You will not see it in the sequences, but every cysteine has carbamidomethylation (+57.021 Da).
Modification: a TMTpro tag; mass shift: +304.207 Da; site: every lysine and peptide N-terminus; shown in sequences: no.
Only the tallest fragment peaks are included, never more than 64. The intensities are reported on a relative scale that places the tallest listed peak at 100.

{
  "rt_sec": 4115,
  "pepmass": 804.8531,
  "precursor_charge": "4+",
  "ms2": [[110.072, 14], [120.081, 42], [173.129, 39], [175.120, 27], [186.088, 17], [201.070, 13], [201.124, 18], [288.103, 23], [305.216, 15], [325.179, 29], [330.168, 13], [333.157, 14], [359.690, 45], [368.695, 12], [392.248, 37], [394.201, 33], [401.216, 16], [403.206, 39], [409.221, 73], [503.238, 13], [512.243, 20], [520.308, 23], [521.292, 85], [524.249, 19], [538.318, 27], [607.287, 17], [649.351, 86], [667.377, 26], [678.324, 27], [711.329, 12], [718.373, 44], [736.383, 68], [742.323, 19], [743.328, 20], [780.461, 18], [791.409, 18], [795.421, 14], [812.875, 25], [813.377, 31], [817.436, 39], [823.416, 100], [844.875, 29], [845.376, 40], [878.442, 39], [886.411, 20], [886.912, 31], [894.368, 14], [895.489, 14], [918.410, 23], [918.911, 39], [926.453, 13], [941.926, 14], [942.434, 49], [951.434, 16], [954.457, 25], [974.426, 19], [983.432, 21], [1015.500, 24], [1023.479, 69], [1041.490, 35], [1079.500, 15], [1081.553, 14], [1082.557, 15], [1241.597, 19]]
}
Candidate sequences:
  SEQSSMSIEFGQES(ph)PEHSLAM(ox)DFSR: near certain
Mods: phosphorylation on S14 and oxidation on M21
Molecular formula: C125[13C]7H204N33[15N]2O52PS2
Theoretical neutral mass: 3215.3749 Da
Mass error: +2.6 ppm
Share of listed intensity explained: 65%
Observed mass: 3215.383 Da
Fragment assignments: Imm-H at 110.072; Imm-F at 120.081; int SI-28 at 173.129; y1 at 175.120; int GQ at 186.088; int SI at 201.124; intact tag at 305.216; int SIE at 330.168; int FGQ at 333.157; b1 at 392.248; y3 at 409.221; b2 at 521.292; y4 at 524.249; y5-64 at 607.287; b3 at 649.351; y6-64 at 678.324; b4-18 at 718.373; b4 at 736.383; y6 at 742.323; y7-64 at 791.409; a5 at 795.421; b5 at 823.416; y15-98^2 at 844.875; y15-98^2 M+1 at 845.376; y8-64 at 878.442; y16-98^2 at 918.410; y16-98^2 M+1 at 918.911; y8 at 942.434; b6 at 954.457; y9-64 at 1015.500; b7-18 at 1023.479; b7 at 1041.490; y9 at 1079.500; y11-64 at 1241.597

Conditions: The sample was prepared from Mus musculus. Recorded for this sample: strain: C57BL/6J; material: substantia nigra; extract: phosphopeptide enrichment (Fe-NTA); method: TMTpro multiplex, Orbitrap LC-MS/MS; mixed conditions: alpha-synuclein monomer or preformed fibril injection, normoxia (21% oxygen) or hypoxia (11% oxygen). Digested with trypsin. The technique used to fragment the peptides was HCD.